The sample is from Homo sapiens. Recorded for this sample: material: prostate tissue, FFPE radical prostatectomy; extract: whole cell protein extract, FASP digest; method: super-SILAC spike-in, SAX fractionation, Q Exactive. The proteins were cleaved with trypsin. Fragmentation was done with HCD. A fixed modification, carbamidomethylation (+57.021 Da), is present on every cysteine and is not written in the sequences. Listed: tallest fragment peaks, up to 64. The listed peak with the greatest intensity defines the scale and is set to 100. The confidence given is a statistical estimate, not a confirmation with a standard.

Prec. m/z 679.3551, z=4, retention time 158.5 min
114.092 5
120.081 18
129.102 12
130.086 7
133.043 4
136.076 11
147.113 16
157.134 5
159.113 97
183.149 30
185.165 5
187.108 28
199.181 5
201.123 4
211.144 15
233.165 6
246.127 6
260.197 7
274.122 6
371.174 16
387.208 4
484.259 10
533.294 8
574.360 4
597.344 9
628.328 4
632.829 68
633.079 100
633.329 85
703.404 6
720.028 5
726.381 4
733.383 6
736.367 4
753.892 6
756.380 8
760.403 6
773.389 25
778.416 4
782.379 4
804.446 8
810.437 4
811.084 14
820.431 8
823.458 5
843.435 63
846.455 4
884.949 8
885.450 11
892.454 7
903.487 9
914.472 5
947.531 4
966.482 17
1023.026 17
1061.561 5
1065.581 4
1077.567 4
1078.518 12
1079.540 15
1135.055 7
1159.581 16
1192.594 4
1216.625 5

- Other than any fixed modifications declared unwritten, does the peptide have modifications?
  No, nothing to report.

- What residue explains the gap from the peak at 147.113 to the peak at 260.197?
  The match is leucine or isoleucine (L/I): gap 113.084, residue mass 113.084.

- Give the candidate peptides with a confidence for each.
  SVPLCILYEKYRDCLTESNLIK
Assignment confidence: confident
Not ruled out: none

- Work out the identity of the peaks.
  - y20^4 iso1, 633.079
- a2, 159.113
- y20^4 iso2, 633.329
- y20^4, 632.829
- y20^3, 843.435
- b2, 187.108
- y18^3, 773.389
- y15^2, 966.482
- y16^2, 1023.026
- y1, 147.113
- internal PLC, 371.174
- y18^2, 1159.581
- y19^3, 811.084
- y1-H2O, 129.102
- immonium Y, 136.076
- y14^2 iso1, 885.450
- internal PLCI, 484.259
- internal PLCIL, 597.344
- y14^2, 884.949
- y12^2, 756.380
- y13^2, 820.431
- y7, 804.446
- y2, 260.197
- y1-NH3, 130.086
- y6, 703.404
- internal PLCILY, 760.403
- internal LCI, 387.208
- y5, 574.360
- y10, 1192.594
- y9, 1077.567
- immonium C(cam), 133.043